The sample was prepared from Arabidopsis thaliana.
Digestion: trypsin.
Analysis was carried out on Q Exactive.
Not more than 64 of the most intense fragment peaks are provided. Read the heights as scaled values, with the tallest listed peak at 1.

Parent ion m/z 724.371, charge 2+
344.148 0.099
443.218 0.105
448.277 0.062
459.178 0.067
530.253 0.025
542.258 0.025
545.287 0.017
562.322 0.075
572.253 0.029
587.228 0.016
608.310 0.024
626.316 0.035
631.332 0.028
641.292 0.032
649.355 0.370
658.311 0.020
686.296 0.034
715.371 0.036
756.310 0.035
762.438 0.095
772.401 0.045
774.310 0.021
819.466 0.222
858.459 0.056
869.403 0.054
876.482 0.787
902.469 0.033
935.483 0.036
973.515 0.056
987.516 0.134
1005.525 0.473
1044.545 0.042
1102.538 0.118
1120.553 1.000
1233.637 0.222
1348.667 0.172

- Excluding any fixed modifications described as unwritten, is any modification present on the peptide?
  No, nothing to report.

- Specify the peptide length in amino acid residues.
  It contains 14 residues.

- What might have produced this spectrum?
  VDIDEGGISNTISK
Confidence in the match: confident

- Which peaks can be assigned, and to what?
  344.148 (internal DID); 443.218 (b4); 448.277 (y4); 562.322 (y5); 572.253 (b5); 608.310 (y12-H2O(2+)); 649.355 (y6); 658.311 (a7); 686.296 (b7); 715.371 (precursor-H2O(2+)); 762.438 (y7); 819.466 (y8); 876.482 (y9); 987.516 (y10-H2O); 1005.525 (y10); 1102.538 (y11-H2O); 1120.553 (y11); 1233.637 (y12); 1348.667 (y13)

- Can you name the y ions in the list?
  y4, y5, y6, y7, y8, y9, y10, y11, y12 and y13.

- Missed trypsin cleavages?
  Missed cleavages: none.

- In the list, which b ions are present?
  b4, b5 and b7.